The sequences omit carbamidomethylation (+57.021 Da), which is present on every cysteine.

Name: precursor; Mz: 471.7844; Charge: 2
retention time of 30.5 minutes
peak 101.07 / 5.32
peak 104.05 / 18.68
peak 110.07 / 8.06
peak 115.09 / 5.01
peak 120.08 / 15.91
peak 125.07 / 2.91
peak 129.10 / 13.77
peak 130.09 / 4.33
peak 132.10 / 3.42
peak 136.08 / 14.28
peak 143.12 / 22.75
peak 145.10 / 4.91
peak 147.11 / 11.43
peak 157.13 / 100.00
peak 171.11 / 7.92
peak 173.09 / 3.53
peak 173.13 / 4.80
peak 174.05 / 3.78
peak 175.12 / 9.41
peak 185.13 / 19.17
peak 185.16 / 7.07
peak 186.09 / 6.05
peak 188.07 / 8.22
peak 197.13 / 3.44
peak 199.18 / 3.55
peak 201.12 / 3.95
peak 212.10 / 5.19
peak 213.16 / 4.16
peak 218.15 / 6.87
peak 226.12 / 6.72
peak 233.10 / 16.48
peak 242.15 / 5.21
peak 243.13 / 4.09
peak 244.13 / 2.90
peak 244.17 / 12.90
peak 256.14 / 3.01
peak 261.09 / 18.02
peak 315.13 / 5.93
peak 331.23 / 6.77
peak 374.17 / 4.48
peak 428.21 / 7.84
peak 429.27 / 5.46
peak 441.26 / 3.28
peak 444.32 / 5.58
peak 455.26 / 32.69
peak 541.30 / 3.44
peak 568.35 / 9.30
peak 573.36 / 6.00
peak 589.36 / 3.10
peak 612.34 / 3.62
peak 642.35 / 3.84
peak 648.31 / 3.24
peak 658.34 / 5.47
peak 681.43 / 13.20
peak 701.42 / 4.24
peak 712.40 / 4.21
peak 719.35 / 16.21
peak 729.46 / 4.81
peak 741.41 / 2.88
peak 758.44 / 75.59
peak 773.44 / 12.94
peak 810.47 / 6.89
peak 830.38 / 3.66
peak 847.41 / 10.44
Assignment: AIGQELLAK
Probability: 99%
Alternative assignments: none found
Formula: C42H75N11O13 | Calculated monoisotopic mass: 941.5546 Da | Error: -0.4 ppm | Share of listed intensity explained: 44% | Bond coverage: 7 of 8 | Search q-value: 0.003 | Observed mass: 941.554 Da
Identified fragments: 101.07 (imm Q) | 129.10 (y1-H2O+) | 130.09 (y1-NH3+) | 147.11 (y1+) | 157.13 (a2+) | 185.13 (b2+) | 201.12 (y2-NH3+) | 218.15 (y2+) | 242.15 (b3+) | 315.13 (internal GQE) | 331.23 (y3+) | 428.21 (internal IGQE) | 444.32 (y4+) | 573.36 (y5+) | 612.34 (b6+) | 701.42 (y6+) | 741.41 (y7-NH3+) | 758.44 (y7+)

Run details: Peptides were generated by digestion with trypsin. The mass spectrometer used was Orbitrap Exploris 480, with HCD as the fragmentation method.